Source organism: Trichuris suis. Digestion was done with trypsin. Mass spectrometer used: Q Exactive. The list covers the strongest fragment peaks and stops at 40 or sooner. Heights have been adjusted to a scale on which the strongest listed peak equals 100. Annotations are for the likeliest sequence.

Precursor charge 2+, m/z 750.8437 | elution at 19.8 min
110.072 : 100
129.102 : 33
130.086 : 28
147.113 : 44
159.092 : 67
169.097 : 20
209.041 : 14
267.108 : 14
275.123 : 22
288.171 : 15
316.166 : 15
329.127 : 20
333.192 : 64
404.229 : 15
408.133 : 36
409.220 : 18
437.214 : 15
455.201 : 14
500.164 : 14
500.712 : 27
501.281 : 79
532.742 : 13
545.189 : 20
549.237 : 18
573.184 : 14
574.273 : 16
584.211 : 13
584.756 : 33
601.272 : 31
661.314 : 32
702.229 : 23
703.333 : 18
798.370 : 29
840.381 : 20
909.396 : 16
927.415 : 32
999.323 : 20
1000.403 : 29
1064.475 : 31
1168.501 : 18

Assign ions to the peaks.
| m/z | ion |
|---|---|
| 110.072 | immonium H |
| 129.102 | y1-H2O |
| 130.086 | y1-NH3 |
| 147.113 | y1 |
| 159.092 | immonium W |
| 169.097 | int. PA |
| 267.108 | int. HE |
| 275.123 | int. HH |
| 316.166 | y2-NH3 |
| 329.127 | int. C[+57.0215]PA |
| 333.192 | y2 |
| 404.229 | y3 |
| 409.220 | a4 |
| 437.214 | b4 |
| 455.201 | y7-H2O 2+ |
| 500.712 | b8 2+ |
| 501.281 | y4 |
| 532.742 | y8 2+ |
| 549.237 | b9 2+ |
| 574.273 | b5 |
| 584.756 | b10 2+ |
| 601.272 | y9 2+ |
| 661.314 | y5 |
| 798.370 | y6 |
| 840.381 | b7 |
| 909.396 | y7-H2O |
| 927.415 | y7 |
| 1000.403 | b8 |
| 1064.475 | y8 |
| 1168.501 | b10 |

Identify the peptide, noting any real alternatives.
1. LADHHEHC[+57.0215]PAWK | 99%

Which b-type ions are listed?
b4, b5, b7, b8, b9 and b10.

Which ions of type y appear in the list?
y1, y2, y3, y4, y5, y6, y7, y8 and y9.